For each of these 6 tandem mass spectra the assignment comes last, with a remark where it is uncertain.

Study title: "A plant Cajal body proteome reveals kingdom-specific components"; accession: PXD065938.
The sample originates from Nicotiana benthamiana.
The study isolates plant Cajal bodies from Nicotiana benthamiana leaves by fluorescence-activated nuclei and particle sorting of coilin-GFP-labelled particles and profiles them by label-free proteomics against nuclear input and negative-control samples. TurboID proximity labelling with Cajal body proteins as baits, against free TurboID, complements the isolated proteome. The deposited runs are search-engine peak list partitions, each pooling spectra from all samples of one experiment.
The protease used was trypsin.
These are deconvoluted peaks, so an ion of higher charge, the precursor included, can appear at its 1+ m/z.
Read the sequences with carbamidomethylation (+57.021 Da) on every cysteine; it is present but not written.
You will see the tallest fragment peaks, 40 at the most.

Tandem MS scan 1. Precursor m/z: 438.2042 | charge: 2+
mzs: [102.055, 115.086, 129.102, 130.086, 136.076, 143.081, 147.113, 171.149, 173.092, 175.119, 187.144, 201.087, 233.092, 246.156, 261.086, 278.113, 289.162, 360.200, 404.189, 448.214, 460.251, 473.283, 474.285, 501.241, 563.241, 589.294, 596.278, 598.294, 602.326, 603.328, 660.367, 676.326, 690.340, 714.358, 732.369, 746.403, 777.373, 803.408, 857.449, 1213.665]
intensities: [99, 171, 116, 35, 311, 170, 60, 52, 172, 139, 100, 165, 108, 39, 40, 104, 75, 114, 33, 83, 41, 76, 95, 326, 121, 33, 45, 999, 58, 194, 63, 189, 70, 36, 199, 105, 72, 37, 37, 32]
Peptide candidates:
* YNPPGGDR: 80%
Marked peaks: {"136.076": "Imm-Y", "175.119": "y1", "261.086": "b2-NH3", "278.113": "b2", "404.189": "y4", "501.241": "y5", "598.294": "y6"}

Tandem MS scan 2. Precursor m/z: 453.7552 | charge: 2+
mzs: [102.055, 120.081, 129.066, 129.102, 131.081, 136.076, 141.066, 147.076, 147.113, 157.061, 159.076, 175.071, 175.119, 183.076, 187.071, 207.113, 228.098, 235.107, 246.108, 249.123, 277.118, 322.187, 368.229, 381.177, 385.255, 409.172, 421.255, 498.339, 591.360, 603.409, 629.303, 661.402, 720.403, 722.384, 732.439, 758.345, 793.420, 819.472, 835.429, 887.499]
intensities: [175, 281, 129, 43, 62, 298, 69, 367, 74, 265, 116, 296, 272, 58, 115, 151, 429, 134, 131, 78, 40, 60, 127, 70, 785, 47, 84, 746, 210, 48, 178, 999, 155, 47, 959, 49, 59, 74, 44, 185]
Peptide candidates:
* SSAYLPLR: 95%
Mods: none; Theoretical neutral mass: 905.4971 Da
Marked peaks: {"131.081": "int SA-CO", "136.076": "Imm-Y", "141.066": "int SA-H2O", "147.076": "a2", "157.061": "b2-H2O", "159.076": "int SA", "175.071": "b2", "175.119": "y1", "207.113": "int AY-CO", "228.098": "b3-H2O", "235.107": "int AY", "246.108": "b3", "368.229": "y3-NH3", "381.177": "a4", "385.255": "y3", "409.172": "b4", "498.339": "y4", "661.402": "y5", "732.439": "y6", "819.472": "y7"}

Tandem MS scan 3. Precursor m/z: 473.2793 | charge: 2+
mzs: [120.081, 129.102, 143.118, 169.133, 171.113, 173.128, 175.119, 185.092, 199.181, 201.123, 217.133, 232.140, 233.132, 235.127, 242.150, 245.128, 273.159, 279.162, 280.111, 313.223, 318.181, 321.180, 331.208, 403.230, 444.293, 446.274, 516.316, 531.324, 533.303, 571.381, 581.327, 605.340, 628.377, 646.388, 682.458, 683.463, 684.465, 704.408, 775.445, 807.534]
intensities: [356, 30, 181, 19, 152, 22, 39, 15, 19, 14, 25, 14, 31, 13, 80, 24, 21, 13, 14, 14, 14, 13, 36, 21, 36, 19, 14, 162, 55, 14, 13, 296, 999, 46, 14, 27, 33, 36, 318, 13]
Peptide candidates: not identified

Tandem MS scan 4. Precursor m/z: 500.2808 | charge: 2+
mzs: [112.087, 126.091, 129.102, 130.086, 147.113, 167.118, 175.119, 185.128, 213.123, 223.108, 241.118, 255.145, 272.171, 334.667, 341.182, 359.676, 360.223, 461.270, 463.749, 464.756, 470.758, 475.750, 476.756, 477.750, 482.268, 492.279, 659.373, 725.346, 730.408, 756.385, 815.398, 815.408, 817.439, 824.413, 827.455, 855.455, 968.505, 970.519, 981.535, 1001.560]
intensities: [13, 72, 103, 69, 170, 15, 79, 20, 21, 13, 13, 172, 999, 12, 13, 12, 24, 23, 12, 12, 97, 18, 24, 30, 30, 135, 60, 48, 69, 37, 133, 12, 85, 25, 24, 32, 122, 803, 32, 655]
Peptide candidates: unassigned

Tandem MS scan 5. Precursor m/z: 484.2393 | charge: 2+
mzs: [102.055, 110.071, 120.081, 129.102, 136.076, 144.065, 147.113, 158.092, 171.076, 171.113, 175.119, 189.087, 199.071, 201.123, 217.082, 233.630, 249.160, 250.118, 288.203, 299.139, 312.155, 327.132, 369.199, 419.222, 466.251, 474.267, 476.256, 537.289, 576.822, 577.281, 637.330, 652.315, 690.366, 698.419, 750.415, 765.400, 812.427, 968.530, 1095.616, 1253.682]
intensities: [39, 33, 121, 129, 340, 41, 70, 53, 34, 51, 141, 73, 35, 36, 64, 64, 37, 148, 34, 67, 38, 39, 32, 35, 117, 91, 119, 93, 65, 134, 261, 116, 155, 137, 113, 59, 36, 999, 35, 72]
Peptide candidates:
* NYIDDSLK: 70%
Marked peaks: {"129.102": "y1-H2O", "136.076": "Imm-Y", "147.113": "y1", "250.118": "a2", "577.281": "y5", "690.366": "y6"}

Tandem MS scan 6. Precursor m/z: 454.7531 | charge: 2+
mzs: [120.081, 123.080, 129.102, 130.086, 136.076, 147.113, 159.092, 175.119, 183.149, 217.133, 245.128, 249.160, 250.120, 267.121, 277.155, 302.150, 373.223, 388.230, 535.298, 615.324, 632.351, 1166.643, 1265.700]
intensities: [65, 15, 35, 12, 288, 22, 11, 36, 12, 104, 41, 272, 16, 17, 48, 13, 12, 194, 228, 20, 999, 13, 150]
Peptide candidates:
* YLPFGVGR: 90%
Mods: none; Theoretical neutral mass: 907.4916 Da
Marked peaks: {"120.081": "Imm-F", "136.076": "Imm-Y", "175.119": "y1", "217.133": "int PF-CO", "245.128": "int PF", "249.160": "a2", "277.155": "b2", "302.150": "int PFG", "373.223": "y7++", "388.230": "y4", "535.298": "y5", "615.324": "y6-NH3", "632.351": "y6"}